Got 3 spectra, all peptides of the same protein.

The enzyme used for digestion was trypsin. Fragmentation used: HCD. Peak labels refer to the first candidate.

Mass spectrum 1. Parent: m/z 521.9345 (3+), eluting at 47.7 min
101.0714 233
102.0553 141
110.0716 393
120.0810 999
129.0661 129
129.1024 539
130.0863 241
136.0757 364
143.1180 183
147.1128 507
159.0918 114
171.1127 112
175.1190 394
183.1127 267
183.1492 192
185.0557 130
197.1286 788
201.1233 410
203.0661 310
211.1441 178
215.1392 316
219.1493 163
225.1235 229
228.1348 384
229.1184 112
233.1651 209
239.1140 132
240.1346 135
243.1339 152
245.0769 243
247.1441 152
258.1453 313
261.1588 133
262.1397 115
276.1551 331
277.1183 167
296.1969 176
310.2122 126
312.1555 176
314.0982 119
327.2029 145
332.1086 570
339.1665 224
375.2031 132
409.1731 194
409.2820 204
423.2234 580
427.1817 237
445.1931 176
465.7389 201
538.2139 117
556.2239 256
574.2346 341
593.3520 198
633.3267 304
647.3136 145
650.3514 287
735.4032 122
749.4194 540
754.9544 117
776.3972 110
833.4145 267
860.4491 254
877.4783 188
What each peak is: y1 +K (147.1128) | y2 +E (276.1551) | y3 +F (423.2234) | y5 +QV (650.3514) | y6 +V (749.4194) | y7 +Q (877.4783) | b2 +EL (243.1339) | b4 +SD (445.1931) | b5 +E (574.2346) | y1-H2O (129.1024) | y1-NH3 (130.0863) | y2-H2O (258.1453) | y5-NH3 (633.3267) | y7-NH3 (860.4491) | b2-H2O (225.1235) | b3-H2O (312.1555) | b4-H2O (427.1817) | b5-H2O (556.2239) | a1 (102.0553) | a2 (215.1392) | int(LS-H2O) (183.1127) | int(SD-H2O) (185.0557) | int(LS) (201.1233) | int(SD) (203.0661) | int(VF-CO) (219.1493) | int(QV) (228.1348) | int(DE) (245.0769) | int(VF) (247.1441) | int(FE) (277.1183) | int(SDE-H2O) (314.0982) | int(VQV) (327.2029) | int(SDE) (332.1086) | int(QVF) (375.2031) | imm. Q (101.0714) | imm. F (120.0810)
Top candidate: ELSDEIQVQVFEK
Chance of being right: 99%

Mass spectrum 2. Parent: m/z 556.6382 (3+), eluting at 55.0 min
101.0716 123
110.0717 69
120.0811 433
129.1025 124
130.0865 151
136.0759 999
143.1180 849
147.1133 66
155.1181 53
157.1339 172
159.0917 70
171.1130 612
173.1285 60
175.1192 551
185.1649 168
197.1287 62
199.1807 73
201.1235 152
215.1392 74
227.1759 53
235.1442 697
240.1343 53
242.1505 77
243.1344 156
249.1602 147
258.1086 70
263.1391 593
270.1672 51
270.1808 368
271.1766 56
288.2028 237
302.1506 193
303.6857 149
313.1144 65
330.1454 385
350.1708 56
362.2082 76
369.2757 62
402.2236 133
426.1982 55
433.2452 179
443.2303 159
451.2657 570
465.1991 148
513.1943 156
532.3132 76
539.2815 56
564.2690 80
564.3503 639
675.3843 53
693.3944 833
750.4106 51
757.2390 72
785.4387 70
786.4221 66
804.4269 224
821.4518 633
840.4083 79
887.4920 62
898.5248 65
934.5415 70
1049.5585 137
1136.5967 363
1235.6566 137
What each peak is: y1 +R (175.1192) | y2 +I (288.2028) | y3 +Y (451.2657) | y4 +L (564.3503) | y5 +E (693.3944) | y6 +Q (821.4518) | y7 +I (934.5415) | y8 +D (1049.5585) | y9 +S (1136.5967) | y10 +V (1235.6566) | b2 +AV (171.1130) | b3 +V (270.1808) | b4 +Y (433.2452) | b5 +V (532.3132) | y2-NH3 (271.1766) | y5-H2O (675.3843) | y6-NH3 (804.4269) | y6-H2O 2+ (402.2236) | a2 (143.1180) | int(EL-CO) (215.1392) | int(VY-CO) (235.1442) | int(IQ) (242.1505) | int(EL) (243.1344) | int(QE) (258.1086) | int(VY) (263.1391) | int(YVS) (350.1708) | int(VVY) (362.2082) | int(YVSD) (465.1991) | imm. Q (101.0716) | imm. Y (136.0759)
Top candidate: AVVYVSDIQELYIR
Chance of being right: 99%

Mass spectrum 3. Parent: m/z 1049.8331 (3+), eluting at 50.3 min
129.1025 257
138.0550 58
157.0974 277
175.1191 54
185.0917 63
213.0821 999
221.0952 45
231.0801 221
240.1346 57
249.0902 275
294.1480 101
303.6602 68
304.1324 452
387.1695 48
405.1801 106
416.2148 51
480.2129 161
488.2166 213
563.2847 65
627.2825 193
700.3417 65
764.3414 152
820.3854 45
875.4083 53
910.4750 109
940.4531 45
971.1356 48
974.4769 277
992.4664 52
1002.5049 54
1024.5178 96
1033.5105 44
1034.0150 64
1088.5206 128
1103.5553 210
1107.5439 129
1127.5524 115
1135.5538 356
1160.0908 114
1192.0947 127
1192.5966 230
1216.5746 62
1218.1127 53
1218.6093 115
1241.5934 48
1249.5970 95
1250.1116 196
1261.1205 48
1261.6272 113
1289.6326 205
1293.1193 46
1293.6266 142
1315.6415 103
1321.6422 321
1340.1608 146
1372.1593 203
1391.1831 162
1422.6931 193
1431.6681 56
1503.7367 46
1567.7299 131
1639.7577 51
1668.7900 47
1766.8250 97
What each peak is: y2 +M[+15.9949]K (294.1480) | y4 +GE (480.2129) | y5 +F (627.2825) | y6 +H (764.3414) | y8 +PL (974.4769) | y9 +N (1088.5206) | y10 +Q (1216.5746) | y11 +V (1315.6415) | y13 +HD (1567.7299) | y15 +QA (1766.8250) | y16 2+ +I (940.4531) | y18 2+ +SV (1033.5105) | y20 2+ +GF (1135.5538) | y21 2+ +I (1192.0947) | y22 2+ +D (1249.5970) | y23 2+ +S (1293.1193) | y24 2+ +G (1321.6422) | y25 2+ +T (1372.1593) | y26 2+ +T (1422.6931) | b2 +GV (157.0974) | b3 +M[+15.9949] (304.1324) | b4 +T (405.1801) | b24 2+ (1261.1205) | y4-CH4SO (416.2148) | y5-CH4SO (563.2847) | y6-CH4SO (700.3417) | y8-CH4SO (910.4750) | y9-CH4SO (1024.5178) | y13-CH4SO (1503.7367) | y15-NH3 2+ (875.4083) | y20-CH4SO 2+ (1103.5553) | y21-CH4SO 2+ (1160.0908) | y24-CH4SO 2+ (1289.6326) | y25-CH4SO 2+ (1340.1608) | b3-CH4SO (240.1346) | b4-H2O (387.1695) | b5-H2O (488.2166) | a2 (129.1025) | int(M[+15.9949]T-CO) (221.0952) | int(M[+15.9949]T-H2O) (231.0801) | int(M[+15.9949]T) (249.0902) | y18 2+ M+1 (1034.0150) | y21 2+ M+1 (1192.5966) | b24 2+ M+1 (1261.6272)
Top candidate: GVM[+15.9949]TTGSDIGFSVIQAHDVQNPLHFGEM[+15.9949]K
Chance of being right: 99%

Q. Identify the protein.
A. Nuclear pore membrane glycoprotein 210 (NUP210, Q8TEM1, Homo sapiens).